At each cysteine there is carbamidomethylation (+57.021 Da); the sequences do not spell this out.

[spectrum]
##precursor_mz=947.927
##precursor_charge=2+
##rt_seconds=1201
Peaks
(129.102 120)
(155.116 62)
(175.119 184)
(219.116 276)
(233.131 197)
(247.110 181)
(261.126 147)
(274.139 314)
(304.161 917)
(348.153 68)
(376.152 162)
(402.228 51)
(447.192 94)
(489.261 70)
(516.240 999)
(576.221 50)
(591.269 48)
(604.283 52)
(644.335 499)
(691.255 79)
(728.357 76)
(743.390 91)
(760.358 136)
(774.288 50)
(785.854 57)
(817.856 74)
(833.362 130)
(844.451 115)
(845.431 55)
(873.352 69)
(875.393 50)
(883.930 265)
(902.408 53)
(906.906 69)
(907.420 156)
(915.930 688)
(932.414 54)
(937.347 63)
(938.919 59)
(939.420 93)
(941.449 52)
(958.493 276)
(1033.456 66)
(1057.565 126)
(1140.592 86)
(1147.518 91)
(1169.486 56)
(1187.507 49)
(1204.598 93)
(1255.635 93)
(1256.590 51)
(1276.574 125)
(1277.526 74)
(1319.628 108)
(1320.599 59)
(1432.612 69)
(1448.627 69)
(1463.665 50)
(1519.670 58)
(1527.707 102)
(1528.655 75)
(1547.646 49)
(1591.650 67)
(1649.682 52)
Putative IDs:
1. M(ox)LDAEDM(ox)VNTVKPDER, probability 0.99
Mods: oxidation on M1 and oxidation on M7
Elemental formula: C76H127N21O31S2
Intensity explained: 67%
Cleavages seen: 13 of 15
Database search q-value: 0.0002
Protein: Alpha-actinin-1 (ACTN1, A0A2B4S9F1)
Residues: 218-233
Observed mass: 1893.839 Da
Order taken from the database: M1-L2, P13-D14
Matched peaks: {"175.119": "y1", "219.116": "internal-M(ox)V-CO", "233.131": "a2", "247.110": "internal-M(ox)V", "261.126": "b2", "304.161": "y2", "348.153": "a3", "376.152": "b3", "447.192": "b4", "516.240": "y4", "644.335": "y5", "691.255": "b6", "728.357": "y13-CH4SO++", "743.390": "y6", "760.358": "y13++", "817.856": "y14++", "844.451": "y7", "915.930": "parent-CH4SO++", "937.347": "b8", "938.919": "parent-H2O++", "939.420": "parent-NH3++", "958.493": "y8", "1057.565": "y9", "1140.592": "y10-CH4SO", "1204.598": "y10", "1319.628": "y11", "1527.707": "b14-CH4SO"}

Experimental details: Taxon: Stylophora pistillata. The study asks how two pocilloporid corals, Stylophora pistillata and Pocillopora damicornis, adjust their proteomes to ocean acidification. Colonies were kept for about two months in seawater at control (~480 ppm), moderate (~940 ppm) or high (~2800 ppm) pCO2, and whole-body tissue was analysed by label-free quantitative proteomics with three or more replicates per species and treatment. Recorded for this sample: material: whole body tissue; treatment: seawater pCO2 ~940 ppm; time: 62 days; medium: seawater at 28 C; method: Q Exactive HF, label-free. The digestion used trypsin. Fragmentation was done with HCD.